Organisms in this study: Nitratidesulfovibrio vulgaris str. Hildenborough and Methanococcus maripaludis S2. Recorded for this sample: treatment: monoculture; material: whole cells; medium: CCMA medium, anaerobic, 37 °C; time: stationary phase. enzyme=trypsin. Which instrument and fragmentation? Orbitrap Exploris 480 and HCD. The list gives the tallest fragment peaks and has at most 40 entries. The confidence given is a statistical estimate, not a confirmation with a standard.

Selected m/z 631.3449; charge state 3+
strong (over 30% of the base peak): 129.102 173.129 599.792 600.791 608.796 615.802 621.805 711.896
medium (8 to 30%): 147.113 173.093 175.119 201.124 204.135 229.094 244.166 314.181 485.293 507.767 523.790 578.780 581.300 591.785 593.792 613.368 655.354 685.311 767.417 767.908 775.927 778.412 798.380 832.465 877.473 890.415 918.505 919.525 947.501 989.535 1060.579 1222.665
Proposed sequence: GGNIQLNLH[+15.9949]DGRNQIVK (very low, 30%)
Observed mass: 1891.013 Da
Annotation:
129.102 y1-18
147.113 y1
229.094 b3
244.166 y4^2
655.354 y11^2
711.896 y12^2
767.417 y13-17^2
775.927 y13^2
832.465 y14^2